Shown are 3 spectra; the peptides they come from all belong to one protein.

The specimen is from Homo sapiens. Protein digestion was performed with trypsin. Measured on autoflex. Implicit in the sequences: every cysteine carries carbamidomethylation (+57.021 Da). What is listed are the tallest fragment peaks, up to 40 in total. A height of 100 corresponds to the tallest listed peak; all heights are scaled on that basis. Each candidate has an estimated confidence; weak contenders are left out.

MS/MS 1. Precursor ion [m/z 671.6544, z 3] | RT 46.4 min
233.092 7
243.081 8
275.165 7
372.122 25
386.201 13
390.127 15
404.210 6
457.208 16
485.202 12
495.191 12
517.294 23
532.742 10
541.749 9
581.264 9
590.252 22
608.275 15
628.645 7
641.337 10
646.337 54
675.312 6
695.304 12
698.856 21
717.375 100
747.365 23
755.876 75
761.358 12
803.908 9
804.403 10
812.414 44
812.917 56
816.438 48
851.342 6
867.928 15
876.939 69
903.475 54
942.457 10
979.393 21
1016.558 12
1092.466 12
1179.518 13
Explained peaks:
  275.165 y2
  404.210 y3
  517.294 y4
  646.337 y5
  717.375 y6
  816.438 y7
  903.475 y8
  1016.558 y9
  641.337 y11 2+
  698.856 y12 2+
  755.876 y13 2+
  812.414 y14 2+
  876.939 y15 2+
  942.457 y16 2+
  390.127 b3
  386.201 y3-H2O
  747.365 y13-NH3 2+
  803.908 y14-NH3 2+
  867.928 y15-H2O 2+
  243.081 b2-H2O
  372.122 b3-H2O
  485.202 b4-H2O
  851.342 b7-H2O
  979.393 b8-H2O
  1092.466 b9-H2O
  1179.518 b10-H2O
  590.252 b10-H2O 2+
  675.312 b12-H2O 2+
  233.092 a2
  495.191 internal NDHQ
  804.403 y14-NH3 2+ iso1
  812.917 y14 2+ iso1
Proposed peptides:
- EMEINDHQLSVAELEQK, probability 99%

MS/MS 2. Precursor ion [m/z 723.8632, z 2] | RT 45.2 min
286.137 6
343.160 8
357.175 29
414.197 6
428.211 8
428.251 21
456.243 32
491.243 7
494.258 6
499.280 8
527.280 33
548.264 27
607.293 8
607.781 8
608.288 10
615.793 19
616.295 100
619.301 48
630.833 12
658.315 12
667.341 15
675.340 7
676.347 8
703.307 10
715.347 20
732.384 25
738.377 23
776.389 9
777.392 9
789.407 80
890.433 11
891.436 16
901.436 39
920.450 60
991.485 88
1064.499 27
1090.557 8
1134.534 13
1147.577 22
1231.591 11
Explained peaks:
  491.243 y5
  548.264 y6
  619.301 y7
  732.384 y8
  789.407 y9
  920.450 y10
  991.485 y11
  1090.557 y12
  1147.577 y13
  630.833 y14 2+
  357.175 b4
  456.243 b5
  527.280 b6
  658.315 b7
  715.347 b8
  428.251 a5
  286.137 internal DIG
Proposed peptides:
- ADIGVAMGIAGSDAAK, probability 99%

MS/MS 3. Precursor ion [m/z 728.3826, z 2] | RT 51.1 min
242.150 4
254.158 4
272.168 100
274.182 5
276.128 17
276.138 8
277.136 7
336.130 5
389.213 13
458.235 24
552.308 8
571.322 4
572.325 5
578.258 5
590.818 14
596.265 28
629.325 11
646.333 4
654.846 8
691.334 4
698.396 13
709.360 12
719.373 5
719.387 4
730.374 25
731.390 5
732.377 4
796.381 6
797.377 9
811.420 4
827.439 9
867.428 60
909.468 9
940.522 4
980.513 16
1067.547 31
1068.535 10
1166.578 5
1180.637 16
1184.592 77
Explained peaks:
  272.168 y2
  629.325 y5
  730.374 y6
  867.428 y7
  980.513 y8
  1067.547 y9
  1180.637 y10
  590.818 y10 2+
  654.846 y11 2+
  276.138 b2
  389.213 b3
  827.439 b7
  940.522 b8
  1184.592 b10
  646.333 y11-NH3 2+
  458.235 b4-H2O
  571.322 b5-H2O
  709.360 b6-NH3
  1166.578 b10-H2O
  719.373 prec-H2O 2+
  242.150 internal QL
Proposed peptides:
- FQLSIHTLEDPR, probability 99%

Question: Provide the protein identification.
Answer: Potassium-transporting ATPase alpha chain 1 (ATP4A, P20648).

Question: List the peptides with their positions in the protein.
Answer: EMEINDHQLSVAELEQK (49-65), FQLSIHTLEDPR (499-510), ADIGVAMGIAGSDAAK (739-754).

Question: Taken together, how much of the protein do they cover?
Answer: Of the 1035 residues in the protein, the peptides cover 45, or 4%.